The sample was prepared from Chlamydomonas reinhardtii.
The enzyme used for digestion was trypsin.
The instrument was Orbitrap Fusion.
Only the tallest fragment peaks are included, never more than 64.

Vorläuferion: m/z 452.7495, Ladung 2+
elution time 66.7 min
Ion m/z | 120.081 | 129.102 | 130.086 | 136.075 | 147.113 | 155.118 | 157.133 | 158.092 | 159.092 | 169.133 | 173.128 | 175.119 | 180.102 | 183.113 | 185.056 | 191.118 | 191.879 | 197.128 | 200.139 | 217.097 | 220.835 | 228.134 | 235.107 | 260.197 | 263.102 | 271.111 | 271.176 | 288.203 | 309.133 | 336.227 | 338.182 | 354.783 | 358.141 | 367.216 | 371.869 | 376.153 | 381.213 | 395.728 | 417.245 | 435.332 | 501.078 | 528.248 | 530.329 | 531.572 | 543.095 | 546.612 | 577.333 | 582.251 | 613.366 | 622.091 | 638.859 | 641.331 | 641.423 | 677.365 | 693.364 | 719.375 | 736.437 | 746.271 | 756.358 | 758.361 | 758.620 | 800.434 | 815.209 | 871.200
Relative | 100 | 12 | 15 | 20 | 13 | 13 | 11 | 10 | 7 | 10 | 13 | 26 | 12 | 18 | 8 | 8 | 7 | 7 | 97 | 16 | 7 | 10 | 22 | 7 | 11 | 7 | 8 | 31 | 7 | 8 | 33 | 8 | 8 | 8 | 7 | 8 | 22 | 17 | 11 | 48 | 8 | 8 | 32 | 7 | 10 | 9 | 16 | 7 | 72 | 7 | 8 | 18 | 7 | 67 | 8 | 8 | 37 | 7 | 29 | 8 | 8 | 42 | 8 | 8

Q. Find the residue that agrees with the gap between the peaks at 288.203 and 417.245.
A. Between the peaks lies a gap of 129.042, matching glutamate (E), for which the residue mass is 129.043.

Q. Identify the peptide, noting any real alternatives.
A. NIM(ox)LEIR (high, 99%)

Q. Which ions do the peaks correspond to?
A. 158.092: y(1)-NH3+ | 175.119: y(1)+ | 200.139: a(2)+ | 228.134: b(2)+ | 271.176: y(2)-NH3+ | 288.203: y(2)+ | 358.141: b(3)-NH3+ | 395.728: y(6)++ | 417.245: y(3)+ | 530.329: y(4)+ | 613.366: y(5)-CH4SO+ | 677.365: y(5)+

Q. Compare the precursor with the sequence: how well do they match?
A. -0.4 ppm, based on a calculated m/z of 452.7497.

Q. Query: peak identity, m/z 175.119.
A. You are looking at y(1)+ at m/z 175.119, which corresponds to the last residue (R), charge 1+.